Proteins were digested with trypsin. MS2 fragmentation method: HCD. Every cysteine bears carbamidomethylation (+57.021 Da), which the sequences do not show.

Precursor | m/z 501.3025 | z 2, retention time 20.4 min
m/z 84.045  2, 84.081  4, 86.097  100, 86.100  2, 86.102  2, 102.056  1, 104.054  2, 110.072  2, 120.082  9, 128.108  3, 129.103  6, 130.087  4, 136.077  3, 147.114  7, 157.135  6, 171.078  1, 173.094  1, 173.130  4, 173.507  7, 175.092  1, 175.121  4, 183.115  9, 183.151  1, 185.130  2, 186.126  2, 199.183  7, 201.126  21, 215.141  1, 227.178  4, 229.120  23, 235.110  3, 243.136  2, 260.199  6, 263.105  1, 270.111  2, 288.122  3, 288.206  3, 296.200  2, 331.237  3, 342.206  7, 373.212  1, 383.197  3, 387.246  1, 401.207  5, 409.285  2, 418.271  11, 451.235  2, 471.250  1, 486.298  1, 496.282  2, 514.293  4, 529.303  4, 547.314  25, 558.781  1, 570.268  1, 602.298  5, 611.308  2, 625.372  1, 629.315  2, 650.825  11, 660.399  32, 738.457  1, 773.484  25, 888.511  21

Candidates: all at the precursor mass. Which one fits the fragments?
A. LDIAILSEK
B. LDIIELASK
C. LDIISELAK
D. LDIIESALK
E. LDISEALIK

Candidate D.

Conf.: 99%
Fragment assignments: 84.045 imm(E-H2O), 84.081 imm(K-NH3), 86.097 imm(L/I), 102.056 imm(E), 129.103 y1-H2O, 130.087 y1-NH3, 147.114 y1, 157.135 AL-CO internal, 185.130 AL internal, 199.183 II-CO internal, 201.126 a2, 215.141 IE-CO internal, 227.178 II internal, 229.120 b2, 243.136 IE internal, 260.199 y2, 270.111 ESA-H2O internal, 288.122 ESA internal, 331.237 y3, 342.206 b3, 387.246 y7^2, 401.207 IESA internal, 418.271 y4, 471.250 DIIE internal, 529.303 y5-H2O, 547.314 y5, 660.399 y6, 773.484 y7, 888.511 y8